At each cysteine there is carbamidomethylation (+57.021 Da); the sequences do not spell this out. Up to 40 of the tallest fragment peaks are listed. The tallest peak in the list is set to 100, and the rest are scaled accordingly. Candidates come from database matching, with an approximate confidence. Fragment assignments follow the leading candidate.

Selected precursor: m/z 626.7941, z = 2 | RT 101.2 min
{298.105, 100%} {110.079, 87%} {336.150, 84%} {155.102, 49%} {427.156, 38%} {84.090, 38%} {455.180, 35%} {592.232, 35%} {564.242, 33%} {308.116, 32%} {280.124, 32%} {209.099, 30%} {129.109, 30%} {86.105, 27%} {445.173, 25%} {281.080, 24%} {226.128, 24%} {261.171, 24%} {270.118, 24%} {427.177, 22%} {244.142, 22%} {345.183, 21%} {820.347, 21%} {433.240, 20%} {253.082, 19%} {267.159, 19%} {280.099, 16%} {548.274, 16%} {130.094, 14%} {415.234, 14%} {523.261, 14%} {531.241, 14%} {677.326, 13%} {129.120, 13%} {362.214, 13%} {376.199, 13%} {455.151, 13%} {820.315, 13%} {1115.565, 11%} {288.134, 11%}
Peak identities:
m/z 345.183: y3-NH3
m/z 415.234: y4-H2O
m/z 427.156: b3-H2O
m/z 433.240: y4
m/z 445.173: b3
m/z 531.241: y5-NH3
m/z 548.274: y5
m/z 564.242: a4
m/z 592.232: b4
m/z 820.347: b6
Candidate sequences:
1. HCFFIDATNK: 90%
Share of listed intensity explained: 22% | Cleavages seen: 4 of 9 | Source protein: Uncharacterized protein HP_0396 (HP_0396, O25157) | Species: Helicobacter pylori | Neutral mass: 1251.574 Da

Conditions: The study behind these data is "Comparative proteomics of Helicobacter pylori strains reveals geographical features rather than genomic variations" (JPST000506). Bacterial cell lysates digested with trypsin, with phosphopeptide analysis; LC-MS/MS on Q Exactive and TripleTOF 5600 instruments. Sample details: organism: Helicobacter pylori. Proteins were cut into peptides with trypsin.